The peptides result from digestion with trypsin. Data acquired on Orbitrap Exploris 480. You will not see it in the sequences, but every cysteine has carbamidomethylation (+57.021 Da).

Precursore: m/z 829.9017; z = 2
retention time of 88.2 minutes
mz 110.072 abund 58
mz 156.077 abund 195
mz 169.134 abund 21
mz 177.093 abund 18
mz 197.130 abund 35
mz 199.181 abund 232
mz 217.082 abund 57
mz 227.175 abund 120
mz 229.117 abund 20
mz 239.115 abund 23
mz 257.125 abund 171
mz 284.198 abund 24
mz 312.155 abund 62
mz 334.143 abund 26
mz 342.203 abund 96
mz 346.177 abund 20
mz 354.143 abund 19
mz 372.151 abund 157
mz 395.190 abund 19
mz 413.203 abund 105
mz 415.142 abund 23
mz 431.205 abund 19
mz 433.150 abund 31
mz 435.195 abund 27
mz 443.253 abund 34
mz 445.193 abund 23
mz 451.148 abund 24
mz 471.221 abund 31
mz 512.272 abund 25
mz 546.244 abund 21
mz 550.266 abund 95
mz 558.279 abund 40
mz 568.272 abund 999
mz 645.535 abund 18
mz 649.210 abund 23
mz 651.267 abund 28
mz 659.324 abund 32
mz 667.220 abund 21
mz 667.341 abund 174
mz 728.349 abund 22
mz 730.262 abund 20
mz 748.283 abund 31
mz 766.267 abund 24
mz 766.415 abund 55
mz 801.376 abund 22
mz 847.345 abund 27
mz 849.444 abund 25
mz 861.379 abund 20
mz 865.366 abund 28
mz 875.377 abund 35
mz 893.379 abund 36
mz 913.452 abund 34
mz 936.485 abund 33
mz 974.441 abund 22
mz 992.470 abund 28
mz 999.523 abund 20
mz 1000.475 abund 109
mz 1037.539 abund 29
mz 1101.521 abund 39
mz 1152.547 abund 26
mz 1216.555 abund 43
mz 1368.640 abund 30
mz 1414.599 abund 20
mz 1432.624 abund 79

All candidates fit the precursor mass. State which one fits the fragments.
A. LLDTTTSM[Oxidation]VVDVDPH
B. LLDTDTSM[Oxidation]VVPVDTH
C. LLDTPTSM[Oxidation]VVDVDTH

B = LLDTDTSM[Oxidation]VVPVDTH. b and y ions with a match: 6 for A, 18 for B and 9 for C.

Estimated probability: 0.99
Peaks accounted for: 110.072 [immonium H] | 156.077 [y1] | 169.134 [int(VP-CO)] | 197.130 [int(VP)] | 199.181 [a2] | 217.082 [int(DT)] | 227.175 [b2] | 229.117 [int(LD)] | 239.115 [y2-H2O] | 257.125 [y2] | 312.155 [int(PVD)] | 334.143 [int(SM[Oxidation]V)] | 342.203 [b3] | 354.143 [y3-H2O] | 372.151 [y3] | 413.203 [int(PVDT)] | 443.253 [b4] | 445.193 [int(LDTD)] | 451.148 [int(DTSM[Oxidation])] | 471.221 [y4] | 550.266 [y5-H2O] | 558.279 [b5] | 568.272 [y5] | 659.324 [b6] | 667.341 [y6] | 728.349 [b7-H2O] | 766.415 [y7] | 849.444 [y8-CH4SO] | 875.377 [b8-H2O] | 913.452 [y8] | 936.485 [y9-CH4SO] | 974.441 [b9-H2O] | 992.470 [b9] | 1000.475 [y9] | 1101.521 [y10] | 1152.547 [y11-CH4SO] | 1216.555 [y11] | 1414.599 [y13-H2O] | 1432.624 [y13]